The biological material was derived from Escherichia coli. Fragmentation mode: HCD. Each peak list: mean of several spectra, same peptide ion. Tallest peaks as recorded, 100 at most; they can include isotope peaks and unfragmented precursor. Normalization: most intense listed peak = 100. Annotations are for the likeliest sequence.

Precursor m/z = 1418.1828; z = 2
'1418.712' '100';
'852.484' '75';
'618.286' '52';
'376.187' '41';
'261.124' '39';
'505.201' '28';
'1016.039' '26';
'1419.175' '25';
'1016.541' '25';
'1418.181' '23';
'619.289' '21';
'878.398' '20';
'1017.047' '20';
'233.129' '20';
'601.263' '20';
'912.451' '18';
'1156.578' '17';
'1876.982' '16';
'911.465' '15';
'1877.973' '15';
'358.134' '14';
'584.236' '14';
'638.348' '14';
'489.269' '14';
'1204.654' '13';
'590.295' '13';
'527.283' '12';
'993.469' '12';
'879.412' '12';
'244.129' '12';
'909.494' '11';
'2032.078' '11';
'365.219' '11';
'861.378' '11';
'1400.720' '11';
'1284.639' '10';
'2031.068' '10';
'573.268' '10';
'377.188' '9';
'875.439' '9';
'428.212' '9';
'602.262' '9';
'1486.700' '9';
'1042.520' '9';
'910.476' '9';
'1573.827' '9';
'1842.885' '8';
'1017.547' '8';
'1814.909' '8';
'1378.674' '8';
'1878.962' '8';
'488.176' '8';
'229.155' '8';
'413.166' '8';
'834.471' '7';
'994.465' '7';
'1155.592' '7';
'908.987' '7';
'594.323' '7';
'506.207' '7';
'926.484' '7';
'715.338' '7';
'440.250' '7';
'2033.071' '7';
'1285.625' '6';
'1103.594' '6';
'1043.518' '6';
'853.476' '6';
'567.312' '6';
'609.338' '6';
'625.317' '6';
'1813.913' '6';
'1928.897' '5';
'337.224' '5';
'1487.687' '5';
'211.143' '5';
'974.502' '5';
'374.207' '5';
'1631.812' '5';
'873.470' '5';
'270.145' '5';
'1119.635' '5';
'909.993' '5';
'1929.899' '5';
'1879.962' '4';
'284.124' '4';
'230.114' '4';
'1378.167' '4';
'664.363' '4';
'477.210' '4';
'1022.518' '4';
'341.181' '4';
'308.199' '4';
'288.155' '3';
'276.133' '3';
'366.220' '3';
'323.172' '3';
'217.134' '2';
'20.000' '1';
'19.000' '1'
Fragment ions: 270.145 (b3-H2O), 288.155 (b3), 875.439 (y6), 912.451 (y14-H2O++), 974.502 (y7), 1284.639 (y9), 1285.625 (y9 M+1), 1418.181 (parent++), 1486.700 (y11), 1487.687 (y11 M+1), 1928.897 (y15), 1929.899 (y15 M+1)
Putative peptide: SSILAGYSQSNQLSDYFVEQWREK
How sure: 0.90
PTMs: none
Elemental formula: C126H187N33O42
Source protein: FMN-dependent NADH:quinone oxidoreductase (azoR, P41407)
Location: 9-32
Organism: Escherichia coli